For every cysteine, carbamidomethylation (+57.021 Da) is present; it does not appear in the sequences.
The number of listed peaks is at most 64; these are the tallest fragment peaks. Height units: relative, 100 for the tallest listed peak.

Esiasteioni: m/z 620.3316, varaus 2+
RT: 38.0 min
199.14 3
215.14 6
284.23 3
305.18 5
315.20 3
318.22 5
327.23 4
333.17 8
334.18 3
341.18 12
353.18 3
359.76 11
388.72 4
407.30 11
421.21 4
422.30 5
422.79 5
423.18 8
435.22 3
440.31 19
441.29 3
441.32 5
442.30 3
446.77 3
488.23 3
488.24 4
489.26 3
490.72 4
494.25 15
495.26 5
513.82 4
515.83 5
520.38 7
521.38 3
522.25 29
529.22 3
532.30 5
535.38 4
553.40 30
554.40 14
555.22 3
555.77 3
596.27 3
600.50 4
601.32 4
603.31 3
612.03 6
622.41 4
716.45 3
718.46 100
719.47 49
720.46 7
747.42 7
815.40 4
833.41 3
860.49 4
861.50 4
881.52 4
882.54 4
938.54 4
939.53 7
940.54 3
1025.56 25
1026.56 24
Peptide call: DVSGYPTLKIF [very high]
PTMs: none
Monoisotopic mass: 1238.6547 Da
Mass error: -4.9 ppm
Matched intensity: 51%
Protein match: Protein disulfide-isomerase A4 (PDIA4, P13667)
Residues: 248-258
Peak annotations: b2 at 215.14; b3-H2O at 284.23; b4-H2O at 341.18; y6 2+ at 359.76; y3 at 407.30; a5 at 494.25; y4 at 520.38; b5 at 522.25; b6-H2O at 601.32; y6 at 718.46; y6 iso1 at 719.47; b8-H2O at 815.40; b8 at 833.41; y7 at 881.52; y8 at 938.54; y9 at 1025.56

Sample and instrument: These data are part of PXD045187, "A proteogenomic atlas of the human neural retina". Origin (species): Homo sapiens. Sample details: material: neural retina; clinical group: healthy (no visual impairment). Enzymatic digestion was performed using chymotrypsin. Spectrometer: timsTOF Pro 2. Fragment masses are of low resolution, good to about 0.5 m/z.